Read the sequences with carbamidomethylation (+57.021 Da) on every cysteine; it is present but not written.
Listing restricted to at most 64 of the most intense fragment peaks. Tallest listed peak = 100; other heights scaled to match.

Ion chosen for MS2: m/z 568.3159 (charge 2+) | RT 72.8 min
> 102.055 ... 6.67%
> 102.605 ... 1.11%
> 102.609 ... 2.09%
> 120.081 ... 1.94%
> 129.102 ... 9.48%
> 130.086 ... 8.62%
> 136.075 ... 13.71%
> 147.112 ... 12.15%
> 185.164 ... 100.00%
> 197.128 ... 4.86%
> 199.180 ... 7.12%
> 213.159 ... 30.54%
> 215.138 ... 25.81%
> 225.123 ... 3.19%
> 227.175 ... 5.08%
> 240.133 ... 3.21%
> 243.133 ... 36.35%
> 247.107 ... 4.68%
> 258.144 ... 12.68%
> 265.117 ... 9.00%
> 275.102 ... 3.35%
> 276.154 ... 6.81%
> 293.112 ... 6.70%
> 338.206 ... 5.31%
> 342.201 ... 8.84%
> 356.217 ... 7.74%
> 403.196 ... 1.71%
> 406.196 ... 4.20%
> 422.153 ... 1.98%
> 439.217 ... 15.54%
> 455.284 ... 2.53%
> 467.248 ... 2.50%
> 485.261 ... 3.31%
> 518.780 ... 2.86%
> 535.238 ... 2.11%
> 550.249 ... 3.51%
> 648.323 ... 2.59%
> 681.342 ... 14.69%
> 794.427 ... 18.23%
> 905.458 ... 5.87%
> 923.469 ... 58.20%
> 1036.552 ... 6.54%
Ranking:
#1 VIELLEYEK 99%
Formula: C53H86N10O17 | Monoisotopic mass: 1134.6172 Da | Precursor error: +0.0 ppm | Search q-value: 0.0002 | Neutral mass: 1134.617 Da | Order taken from the database: L5-E6
Peaks accounted for:
> 102.055 ... 6.67% (imm. E)
> 102.605 ... 1.11% (?)
> 102.609 ... 2.09% (?)
> 120.081 ... 1.94% (?)
> 129.102 ... 9.48% (y1-H2O)
> 130.086 ... 8.62% (y1-NH3)
> 136.075 ... 13.71% (imm. Y)
> 147.112 ... 12.15% (y1)
> 185.164 ... 100.00% (a2)
> 197.128 ... 4.86% (?)
> 199.180 ... 7.12% (internal LL-CO)
> 213.159 ... 30.54% (b2)
> 215.138 ... 25.81% (internal IE-CO)
> 225.123 ... 3.19% (internal IE-H2O)
> 227.175 ... 5.08% (internal LL)
> 240.133 ... 3.21% (?)
> 243.133 ... 36.35% (internal IE)
> 247.107 ... 4.68% (?)
> 258.144 ... 12.68% (y2-H2O)
> 265.117 ... 9.00% (internal EY-CO)
> 275.102 ... 3.35% (internal EY-H2O)
> 276.154 ... 6.81% (y2)
> 293.112 ... 6.70% (internal EY)
> 338.206 ... 5.31% (internal IEL-H2O)
> 342.201 ... 8.84% (b3)
> 356.217 ... 7.74% (internal IEL)
> 403.196 ... 1.71% (?)
> 406.196 ... 4.20% (internal LEY)
> 422.153 ... 1.98% (internal EYE)
> 439.217 ... 15.54% (y3)
> 455.284 ... 2.53% (b4)
> 467.248 ... 2.50% (?)
> 485.261 ... 3.31% (internal ELLE)
> 518.780 ... 2.86% (y8++)
> 535.238 ... 2.11% (internal LEYE)
> 550.249 ... 3.51% (y4-H2O)
> 648.323 ... 2.59% (?)
> 681.342 ... 14.69% (y5)
> 794.427 ... 18.23% (y6)
> 905.458 ... 5.87% (y7-H2O)
> 923.469 ... 58.20% (y7)
> 1036.552 ... 6.54% (y8)

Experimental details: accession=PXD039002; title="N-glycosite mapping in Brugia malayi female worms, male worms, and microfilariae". In terms of species, the sample is from Brugia malayi. Recorded for this sample: material: whole worms; time: adult female; treatment: PNGase F deglycosylation in 18O water; extract: total tryptic peptides (no enrichment). Proteins were cut into peptides with trypsin. Peptides were fragmented with HCD and the spectra were recorded on Q Exactive.